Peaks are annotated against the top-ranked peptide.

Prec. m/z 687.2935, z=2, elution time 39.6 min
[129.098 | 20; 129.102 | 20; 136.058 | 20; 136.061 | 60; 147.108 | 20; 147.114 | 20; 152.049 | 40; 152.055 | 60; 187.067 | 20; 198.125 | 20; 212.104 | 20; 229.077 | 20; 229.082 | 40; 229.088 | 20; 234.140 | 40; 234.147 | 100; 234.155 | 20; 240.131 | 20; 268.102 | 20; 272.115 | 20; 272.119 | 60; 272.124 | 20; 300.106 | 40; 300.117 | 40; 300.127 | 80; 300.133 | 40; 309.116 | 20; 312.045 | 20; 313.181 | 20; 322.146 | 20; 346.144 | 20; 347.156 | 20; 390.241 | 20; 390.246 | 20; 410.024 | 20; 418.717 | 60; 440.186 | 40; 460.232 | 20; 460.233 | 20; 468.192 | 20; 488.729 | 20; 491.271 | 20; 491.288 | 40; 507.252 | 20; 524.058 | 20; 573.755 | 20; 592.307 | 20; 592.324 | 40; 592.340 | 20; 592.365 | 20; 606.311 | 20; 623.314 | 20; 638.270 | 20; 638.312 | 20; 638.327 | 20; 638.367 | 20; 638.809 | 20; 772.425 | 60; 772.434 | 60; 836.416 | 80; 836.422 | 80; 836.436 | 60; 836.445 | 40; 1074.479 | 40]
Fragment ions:
mz,ion
129.102,y1-H2O
147.114,y1
229.082,b2
234.147,y2
272.124,a3
300.117,b3
346.144,internal-PM[Oxidation]T
390.241,y4
418.717,y8(2+)
440.186,b5-H3PO4
460.232,y9-H3PO4(2+)
491.288,y5
592.324,y6
638.312,p-H3PO4(2+)
638.809,p-H3PO4(2+) M+1
772.425,y8-CH4SO
836.416,y8
1074.479,y10
Ranking: {"[Acetyl]-ADAGT[Phospho]PM[Oxidation]TTGVSK": 0.99}
Mods: acetylation on the N-terminus, phosphorylation on T5 and oxidation on M7; Monoisotopic mass: 1372.5582 Da; Intensity explained: 34%; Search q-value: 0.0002; Protein: Sm domain-containing protein (CHLRE_03g151750v5, A8J2L7); Species: Chlamydomonas reinhardtii; Neutral mass: 1372.572 Da

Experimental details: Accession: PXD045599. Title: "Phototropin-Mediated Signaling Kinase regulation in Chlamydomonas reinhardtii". Species: Chlamydomonas reinhardtii. Digestion: trypsin. Tandem mass spectra were obtained on TripleTOF 5600.